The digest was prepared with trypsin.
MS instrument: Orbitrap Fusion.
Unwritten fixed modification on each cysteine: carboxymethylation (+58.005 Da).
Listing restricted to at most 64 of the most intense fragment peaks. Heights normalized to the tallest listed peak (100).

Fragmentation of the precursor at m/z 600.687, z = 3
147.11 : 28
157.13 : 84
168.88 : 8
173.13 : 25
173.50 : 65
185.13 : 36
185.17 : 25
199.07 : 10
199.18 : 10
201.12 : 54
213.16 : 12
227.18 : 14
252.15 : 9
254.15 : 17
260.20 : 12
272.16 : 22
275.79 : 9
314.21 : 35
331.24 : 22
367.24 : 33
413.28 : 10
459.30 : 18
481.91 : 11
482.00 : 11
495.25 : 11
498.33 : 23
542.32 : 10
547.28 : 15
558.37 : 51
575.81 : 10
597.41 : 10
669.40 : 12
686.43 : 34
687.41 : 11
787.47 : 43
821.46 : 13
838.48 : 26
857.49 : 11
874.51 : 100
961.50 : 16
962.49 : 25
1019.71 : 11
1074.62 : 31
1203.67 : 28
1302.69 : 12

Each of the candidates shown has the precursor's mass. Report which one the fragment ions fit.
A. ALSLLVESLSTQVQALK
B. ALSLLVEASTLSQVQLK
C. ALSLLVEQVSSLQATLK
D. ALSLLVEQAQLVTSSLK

The peptide is ALSLLVESLSTQVQALK (A).

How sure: 0.99
Annotated peaks:
- y8, 874.51
- a2, 157.13
- internal LS, 201.12
- y5, 558.37
- y7, 787.47
- b2, 185.13
- y3-NH3, 314.21
- y6, 686.43
- b4-H2O, 367.24
- y10, 1074.62
- y11, 1203.67
- y1, 147.11
- internal LV-CO, 185.17
- internal LS-CO, 173.13
- b5, 498.33
- b3, 272.16
- y3, 331.24
- y4, 459.30
- b3-H2O, 254.15
- internal LL, 227.18
- y6-NH3, 669.40
- y2, 260.20
- internal LV, 213.16
- y8-NH3, 857.49
- internal LL-CO, 199.18
- internal SLLV, 413.28
- b6, 597.41